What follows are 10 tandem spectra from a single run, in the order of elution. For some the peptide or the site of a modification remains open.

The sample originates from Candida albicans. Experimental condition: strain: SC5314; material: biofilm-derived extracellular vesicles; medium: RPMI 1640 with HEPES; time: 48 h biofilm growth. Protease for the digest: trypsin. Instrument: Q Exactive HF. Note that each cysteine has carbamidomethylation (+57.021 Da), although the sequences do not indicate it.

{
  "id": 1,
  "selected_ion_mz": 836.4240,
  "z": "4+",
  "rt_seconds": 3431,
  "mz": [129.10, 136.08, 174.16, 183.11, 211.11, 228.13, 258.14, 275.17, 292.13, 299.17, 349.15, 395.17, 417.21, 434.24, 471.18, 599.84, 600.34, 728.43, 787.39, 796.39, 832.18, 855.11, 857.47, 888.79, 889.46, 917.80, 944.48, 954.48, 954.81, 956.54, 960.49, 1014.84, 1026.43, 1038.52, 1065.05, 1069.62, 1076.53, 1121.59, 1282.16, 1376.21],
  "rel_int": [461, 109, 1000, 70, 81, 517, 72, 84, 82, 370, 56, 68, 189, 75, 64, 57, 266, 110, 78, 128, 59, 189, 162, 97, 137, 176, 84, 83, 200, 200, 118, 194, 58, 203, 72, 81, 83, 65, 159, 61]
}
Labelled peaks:
228.13  b2
129.10  y1-H2O
299.17  b3
600.34  y5
1038.52  y27+++
956.54  y8
1014.84  y26+++
855.11  y22+++
917.80  y24+++
857.47  y7
1282.16  y22++
960.49  y25+++
728.43  y6
136.08  Y immonium
888.79  y23+++
275.17  y2
1076.53  y28+++
292.13  int. YQ
211.11  b2-NH3
1069.62  y9
1065.05  y18++
258.14  y2-NH3
1121.59  y19++
1376.21  y24++
599.84  y10++
349.15  int. NAY
Peptide: INAYQSTPSHIELTLTEEDEIVEKPVEQK isolated at M+2
Chance of being right: 0.80
Next best: INAYQ[Deamidated]STPSHIELTLTEEDEIVEKPVEQK isolated at M+1 [0.20]
Precursor neutral mass: 3341.667 Da (M+2 peak)

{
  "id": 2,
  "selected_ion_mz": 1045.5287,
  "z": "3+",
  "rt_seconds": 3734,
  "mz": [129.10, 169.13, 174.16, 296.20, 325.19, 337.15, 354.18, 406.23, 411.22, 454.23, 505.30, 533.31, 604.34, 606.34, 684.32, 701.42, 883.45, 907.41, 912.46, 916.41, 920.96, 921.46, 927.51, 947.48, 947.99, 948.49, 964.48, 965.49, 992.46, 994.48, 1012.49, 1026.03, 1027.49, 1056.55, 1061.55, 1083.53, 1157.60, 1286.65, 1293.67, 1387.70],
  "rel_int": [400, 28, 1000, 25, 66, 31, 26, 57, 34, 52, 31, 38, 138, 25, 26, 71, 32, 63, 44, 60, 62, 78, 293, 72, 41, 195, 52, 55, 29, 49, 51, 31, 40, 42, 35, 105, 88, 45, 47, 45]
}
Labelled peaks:
129.10  y1-H2O
927.51  y9
1083.53  b11
1157.60  y11
921.46  y17++ isotope
701.42  y7
325.19  int. PVQ
920.96  y17++
406.23  y4
454.23  int. PVQE
1012.49  b10
994.48  b10-H2O
1293.67  b13
1387.70  y13
1286.65  y12
1056.55  y10
1061.55  y20++
411.22  int. PVVD
1026.03  y19++
505.30  y5
684.32  int. PVQETE
296.20  int. PVV
Peptide: AEPVVDQTTAAPIPVQETETEPEPVVATSK isolated at M+1
Chance of being right: 0.90
Next best: n/a
Chemical formula: C136H221N33O51; Intensity explained: 47%; Precursor neutral mass: 3133.564 Da (M+1 peak)

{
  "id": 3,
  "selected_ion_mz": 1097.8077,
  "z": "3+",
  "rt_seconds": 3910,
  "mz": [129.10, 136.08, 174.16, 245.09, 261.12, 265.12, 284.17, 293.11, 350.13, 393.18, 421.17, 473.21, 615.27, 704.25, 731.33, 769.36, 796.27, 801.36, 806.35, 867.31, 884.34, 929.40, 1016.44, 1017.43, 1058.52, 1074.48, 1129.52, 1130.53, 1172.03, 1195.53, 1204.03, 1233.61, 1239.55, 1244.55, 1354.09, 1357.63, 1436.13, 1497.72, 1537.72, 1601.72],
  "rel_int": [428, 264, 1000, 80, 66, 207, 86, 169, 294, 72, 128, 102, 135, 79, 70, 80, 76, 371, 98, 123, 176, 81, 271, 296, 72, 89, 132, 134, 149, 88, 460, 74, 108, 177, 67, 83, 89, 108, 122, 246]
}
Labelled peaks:
1204.03  y20++
129.10  y1-H2O
1017.43  y17++
350.13  b3
1016.44  y8
136.08  Y immonium
1601.72  y13
265.12  a2
1244.55  y10
884.34  b8
293.11  b2
1172.03  y20-CH4SO++
615.27  y5
1130.53  y9 isotope
1129.52  y9
421.17  b4
867.31  b8-NH3
1537.72  y13-CH4SO
1239.55  y21++
473.21  int. PM[Oxidation]LD
1195.53  y20-NH3++
284.17  y2
1357.63  y11
929.40  y7
245.09  int. PM[Oxidation]
796.27  b7-NH3
393.18  a4
1354.09  y23++
261.12  int. PY
Peptide: YEGAYDNAPYIGSCQPM[Oxidation]LDISQWSDEHK isolated at M+1
Chance of being right: 0.99
Next best: n/a
Chemical formula: C143H204N36O50S2; Intensity explained: 69%; Precursor neutral mass: 3290.401 Da (M+1 peak)

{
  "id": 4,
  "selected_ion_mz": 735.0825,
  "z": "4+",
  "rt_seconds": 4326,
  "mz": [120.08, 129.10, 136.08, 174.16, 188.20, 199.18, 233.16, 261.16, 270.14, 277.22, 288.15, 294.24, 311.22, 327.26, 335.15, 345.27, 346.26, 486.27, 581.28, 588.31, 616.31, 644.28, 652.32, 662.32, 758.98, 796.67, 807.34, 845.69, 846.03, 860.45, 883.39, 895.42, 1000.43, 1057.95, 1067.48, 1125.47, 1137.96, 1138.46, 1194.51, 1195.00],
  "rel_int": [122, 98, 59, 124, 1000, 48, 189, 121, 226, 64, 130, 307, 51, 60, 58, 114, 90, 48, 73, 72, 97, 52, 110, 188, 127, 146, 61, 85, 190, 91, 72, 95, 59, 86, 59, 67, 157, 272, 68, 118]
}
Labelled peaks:
1138.46  y18++ isotope
270.14  b3-H2O
846.03  y20+++ isotope
1137.96  y18++
796.67  y19+++
288.15  b3
758.98  y18+++
120.08  F immonium
1195.00  y19++ isotope
652.32  y5
895.42  y7
1057.95  y17++
845.69  y20+++
581.28  y4
883.39  y21+++
1194.51  y19++
1125.47  y9
1000.43  y16++
136.08  Y immonium
Peptide: SSILFLCDDLDDKCKN[Deamidated]DGWAGYWR isolated at M+2
Chance of being right: 0.90
Next best: n/a
Chemical formula: C129H187N33O42S2; Intensity explained: 43%; Precursor neutral mass: 2936.301 Da (M+2 peak)

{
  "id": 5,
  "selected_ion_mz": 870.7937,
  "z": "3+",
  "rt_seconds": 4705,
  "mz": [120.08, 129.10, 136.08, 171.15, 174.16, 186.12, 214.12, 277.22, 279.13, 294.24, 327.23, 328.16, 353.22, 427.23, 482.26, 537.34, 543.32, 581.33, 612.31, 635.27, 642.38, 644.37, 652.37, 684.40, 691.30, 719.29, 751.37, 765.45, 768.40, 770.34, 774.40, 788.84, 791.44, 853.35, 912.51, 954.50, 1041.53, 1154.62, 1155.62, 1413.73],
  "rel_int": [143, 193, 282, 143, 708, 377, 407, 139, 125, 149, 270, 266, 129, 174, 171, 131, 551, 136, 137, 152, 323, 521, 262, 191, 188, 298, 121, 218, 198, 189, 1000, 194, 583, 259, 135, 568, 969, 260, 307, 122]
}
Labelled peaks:
1041.53  y9
791.44  y7
954.50  y8
543.32  y5
644.37  y6
214.12  b2
186.12  a2
1155.62  y10 isotope
136.08  Y immonium
328.16  b3
1154.62  y10
768.40  b8
427.23  b4
120.08  F immonium
612.31  b6
1413.73  y13
751.37  b8-NH3
Peptide: NVNVNAGVLLDSGTTISYFTPSIAR isolated at M+1
Chance of being right: 0.99
Next best: n/a
Chemical formula: C115H185N31O38; Intensity explained: 51%; Precursor neutral mass: 2609.359 Da (M+1 peak)

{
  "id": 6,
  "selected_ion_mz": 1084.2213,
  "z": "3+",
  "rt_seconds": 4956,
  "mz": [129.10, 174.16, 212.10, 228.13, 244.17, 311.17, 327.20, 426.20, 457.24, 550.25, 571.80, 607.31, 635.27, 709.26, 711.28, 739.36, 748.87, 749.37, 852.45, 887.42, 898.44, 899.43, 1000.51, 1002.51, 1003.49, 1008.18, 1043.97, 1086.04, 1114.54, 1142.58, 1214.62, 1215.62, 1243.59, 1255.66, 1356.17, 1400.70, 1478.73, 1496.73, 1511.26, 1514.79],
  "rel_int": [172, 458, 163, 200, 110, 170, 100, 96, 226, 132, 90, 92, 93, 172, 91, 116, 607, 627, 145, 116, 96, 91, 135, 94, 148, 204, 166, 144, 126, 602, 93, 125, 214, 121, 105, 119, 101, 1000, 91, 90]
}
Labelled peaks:
1496.73  y15
749.37  y15++ isotope
748.87  y15++
1243.59  y12
228.13  b2
129.10  y1-H2O
311.17  int. PNV
1003.49  y20-NH3++
1000.51  y9
550.25  y5
887.42  y8
1356.17  y26++
1478.73  y15-H2O
426.20  int. PNVD
1511.26  y29++
Peptide: LNPNVDELALFDVVNVPGVGADLSHINSDSK isolated at M+2
Chance of being right: 0.60
Next best: n/a
Precursor neutral mass: 3249.642 Da (M+2 peak)

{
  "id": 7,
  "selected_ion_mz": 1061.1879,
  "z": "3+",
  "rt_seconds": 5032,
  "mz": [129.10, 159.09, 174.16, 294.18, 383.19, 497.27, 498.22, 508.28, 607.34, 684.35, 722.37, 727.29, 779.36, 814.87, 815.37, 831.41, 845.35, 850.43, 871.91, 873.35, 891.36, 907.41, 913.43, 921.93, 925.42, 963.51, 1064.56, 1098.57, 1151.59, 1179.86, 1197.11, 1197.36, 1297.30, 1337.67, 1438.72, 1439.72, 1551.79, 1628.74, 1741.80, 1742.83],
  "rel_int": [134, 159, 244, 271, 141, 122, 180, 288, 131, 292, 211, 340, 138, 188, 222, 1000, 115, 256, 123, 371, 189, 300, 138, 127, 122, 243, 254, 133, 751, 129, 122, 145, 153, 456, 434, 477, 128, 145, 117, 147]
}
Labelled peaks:
831.41  b7
1151.59  y10
1439.72  y12 isotope
1337.67  y11
1438.72  y12
684.35  b6
508.28  y4
294.18  y2
850.43  y7
1064.56  y9
963.51  y8
815.37  b16++ isotope
722.37  y6
814.87  b16++
498.22  int. PGLDD
159.09  W immonium
1628.74  b16
383.19  int. PGLD
913.43  b18-NH3++
779.36  b15++
129.10  y1-H2O
1098.57  b10
607.34  y5
1551.79  y13
921.93  b18++
1741.80  b17
Peptide: ALSHQFFPGLDDGGDALTWSTLQDVDVFK isolated at M+2
Chance of being right: 0.99
Next best: n/a
Chemical formula: C145H211N35O46; Intensity explained: 73%; Precursor neutral mass: 3180.542 Da (M+2 peak)

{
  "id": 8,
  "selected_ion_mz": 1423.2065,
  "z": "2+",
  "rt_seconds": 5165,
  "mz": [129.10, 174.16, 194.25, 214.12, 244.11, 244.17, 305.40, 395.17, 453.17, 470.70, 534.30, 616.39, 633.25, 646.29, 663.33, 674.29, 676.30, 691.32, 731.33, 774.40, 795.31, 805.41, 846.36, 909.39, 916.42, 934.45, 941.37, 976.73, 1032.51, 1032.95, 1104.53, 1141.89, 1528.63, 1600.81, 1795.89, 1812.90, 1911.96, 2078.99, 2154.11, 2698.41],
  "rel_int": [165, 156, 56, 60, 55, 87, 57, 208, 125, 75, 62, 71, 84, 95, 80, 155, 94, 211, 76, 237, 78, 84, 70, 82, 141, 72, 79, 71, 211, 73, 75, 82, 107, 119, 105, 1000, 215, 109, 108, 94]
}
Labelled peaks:
1812.90  y18
774.40  y8
1911.96  y19
1032.51  b9
691.32  b6
129.10  y1-H2O
674.29  b6-NH3
916.42  b8-NH3
1600.81  y16
2154.11  y21
663.33  a6
214.12  int. NV
244.11  int. GW
Peptide: AYGWNVLEVPDANTNIEAIAAAVDEAK isolated at M+1
Chance of being right: 0.60
Next best: n/a
Precursor neutral mass: 2844.398 Da (M+1 peak)

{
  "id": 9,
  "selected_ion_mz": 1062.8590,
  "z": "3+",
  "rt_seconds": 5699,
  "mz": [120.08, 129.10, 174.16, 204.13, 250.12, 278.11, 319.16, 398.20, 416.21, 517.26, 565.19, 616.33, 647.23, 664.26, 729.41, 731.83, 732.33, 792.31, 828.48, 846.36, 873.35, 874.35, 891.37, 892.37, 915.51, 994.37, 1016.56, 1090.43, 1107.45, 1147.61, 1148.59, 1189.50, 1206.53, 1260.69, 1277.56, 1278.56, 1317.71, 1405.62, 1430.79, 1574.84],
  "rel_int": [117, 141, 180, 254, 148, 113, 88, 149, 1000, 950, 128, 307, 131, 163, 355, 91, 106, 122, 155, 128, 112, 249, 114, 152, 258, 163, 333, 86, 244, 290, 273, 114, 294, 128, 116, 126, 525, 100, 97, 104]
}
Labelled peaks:
416.21  y4
517.26  y5
1317.71  y13
729.41  y7
1016.56  y10
616.33  y6
1206.53  b11
1147.61  y11
915.51  y9
204.13  y2
1107.45  b10
664.26  b6
994.37  b9
828.48  y8
398.20  y4-H2O
250.12  a2
129.10  y1-H2O
647.23  b6-NH3
565.19  b5
1260.69  y12
1278.56  b12 isotope
792.31  b7
120.08  F immonium
1277.56  b12
1189.50  b11-NH3
278.11  b2
1574.84  y16
1405.62  b13
1430.79  y14
319.16  y3
1090.43  b10-NH3
Peptide: NYDGDVQSDIVAQGFGSLGLMTSVLVTPDGK isolated at M+3
Chance of being right: 0.99
Next best: n/a
Chemical formula: C138H219N35O49S; Intensity explained: 84%; Precursor neutral mass: 3185.555 Da (M+3 peak)

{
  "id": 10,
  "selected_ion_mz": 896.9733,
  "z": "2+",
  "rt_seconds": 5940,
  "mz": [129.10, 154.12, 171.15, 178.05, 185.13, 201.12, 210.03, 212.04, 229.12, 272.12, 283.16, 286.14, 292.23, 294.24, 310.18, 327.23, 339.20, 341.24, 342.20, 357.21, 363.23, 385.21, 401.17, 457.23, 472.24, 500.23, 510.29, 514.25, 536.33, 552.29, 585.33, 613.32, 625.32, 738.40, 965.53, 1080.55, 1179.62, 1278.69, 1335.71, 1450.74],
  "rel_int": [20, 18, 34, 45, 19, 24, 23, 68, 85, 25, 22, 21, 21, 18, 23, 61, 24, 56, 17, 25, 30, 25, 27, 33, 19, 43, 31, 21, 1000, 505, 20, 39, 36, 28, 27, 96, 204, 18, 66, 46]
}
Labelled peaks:
1179.62  y10
1080.55  y9
229.12  b2
1335.71  y12
1450.74  y13
613.32  b6
625.32  y5
457.23  b4
510.29  y4
738.40  y6
965.53  y8
401.17  int. DLDG
385.21  int. LDGV
272.12  int. DGV
201.12  a2
310.18  y2
514.25  b5
286.14  int. LDG
585.33  a6
129.10  y1-H2O
1278.69  y11
342.20  b3
Peptide: LDLDGVVDNLLDSLYK isolated at M+1
Chance of being right: 0.99
Next best: n/a
Chemical formula: C80H130N18O28; Intensity explained: 31%; Precursor neutral mass: 1791.932 Da (M+1 peak)